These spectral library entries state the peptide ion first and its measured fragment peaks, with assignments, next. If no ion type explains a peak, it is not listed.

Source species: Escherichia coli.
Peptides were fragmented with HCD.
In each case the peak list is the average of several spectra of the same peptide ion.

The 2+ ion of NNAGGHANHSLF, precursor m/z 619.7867
101.071 Th / 95 (AG-CO internal)
110.072 Th / 999 (imm H)
120.081 Th / 257 (imm F)
129.066 Th / 108 (AG internal)
166.086 Th / 183 (y1)
173.129 Th / 349 (SL-CO internal)
201.099 Th / 166 (a2)
201.123 Th / 253 (SL internal)
209.104 Th / 79 (HA internal)
212.067 Th / 503 (b2-NH3)
225.098 Th / 117 (HS internal)
229.093 Th / 986 (b2)
279.171 Th / 121 (y2)
283.104 Th / 186 (b3-NH3)
300.130 Th / 288 (b3)
380.168 Th / 77 (GHAN internal)
428.676 Th / 228 (b9-NH3++)
471.700 Th / 241 (b10-H2O++)
472.195 Th / 219 (b10-NH3++)
480.705 Th / 257 (b10++)
503.261 Th / 99 (y4)
551.233 Th / 88 (b6)
622.271 Th / 89 (b7)
719.286 Th / 123 (b8-NH3)
736.312 Th / 128 (b8)
939.445 Th / 157 (y9)
1010.481 Th / 119 (y10)
P(correct): 99%

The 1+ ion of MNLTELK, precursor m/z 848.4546
84.081 Th / 120 (imm K-NH3)
86.097 Th / 274 (imm L/I)
104.053 Th / 300 (imm M)
129.102 Th / 270 (y1-H2O)
147.113 Th / 329 (y1)
197.128 Th / 40 (LT-H2O internal)
215.139 Th / 92 (LT internal)
228.135 Th / 67 (NL internal)
231.097 Th / 145 (TE internal)
242.187 Th / 57 (y2-H2O)
246.090 Th / 999 (b2)
260.196 Th / 470 (y2)
359.174 Th / 415 (b3)
371.228 Th / 247 (y3-H2O)
389.239 Th / 189 (y3)
442.211 Th / 301 (b4-H2O)
458.224 Th / 54 (NLTE internal)
460.221 Th / 176 (b4)
490.288 Th / 390 (y4)
571.252 Th / 213 (b5-H2O)
589.265 Th / 137 (b5)
603.371 Th / 167 (y5)
P(correct): 99%

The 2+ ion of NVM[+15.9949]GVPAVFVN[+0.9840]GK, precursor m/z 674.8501
120.081 Th / 340 (imm F)
129.102 Th / 379 (y1-H2O)
130.086 Th / 174 (y1-NH3)
147.113 Th / 309 (y1)
186.124 Th / 999 (a2)
187.108 Th / 109 (y2-NH3)
204.134 Th / 379 (y2)
214.119 Th / 341 (b2)
297.156 Th / 119 (b3-CH4SO)
319.161 Th / 575 (y3)
361.154 Th / 186 (b3)
415.236 Th / 455 (PAVF internal)
418.176 Th / 178 (b4)
418.230 Th / 299 (y4)
565.299 Th / 328 (y5)
629.331 Th / 147 (PAVFVN[+0.9840] internal)
664.367 Th / 114 (y6)
832.457 Th / 566 (y8)
P(correct): 99%

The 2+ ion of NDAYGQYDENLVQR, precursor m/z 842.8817
136.076 Th / 261 (imm Y)
175.119 Th / 265 (y1)
186.087 Th / 63 (GQ internal)
202.082 Th / 75 (a2)
207.113 Th / 86 (AY-CO internal)
212.066 Th / 27 (b2-H2O)
213.051 Th / 59 (b2-NH3)
221.091 Th / 18 (YG internal)
230.077 Th / 941 (b2)
235.108 Th / 49 (AY internal)
273.119 Th / 79 (a3)
283.103 Th / 78 (b3-H2O)
284.087 Th / 130 (b3-NH3)
301.114 Th / 999 (b3)
303.177 Th / 198 (y2)
402.245 Th / 182 (y3)
464.177 Th / 79 (b4)
515.330 Th / 77 (y4)
629.373 Th / 141 (y5)
649.261 Th / 20 (b6)
740.406 Th / 37 (y6-H2O)
758.415 Th / 256 (y6)
873.441 Th / 330 (y7)
1036.507 Th / 514 (y8)
1147.537 Th / 78 (y9-NH3)
1164.564 Th / 136 (y9)
1204.563 Th / 101 (y10-NH3)
1221.583 Th / 839 (y10)
1384.649 Th / 259 (y11)
1385.649 Th / 312 (y11 isotope)
P(correct): 99%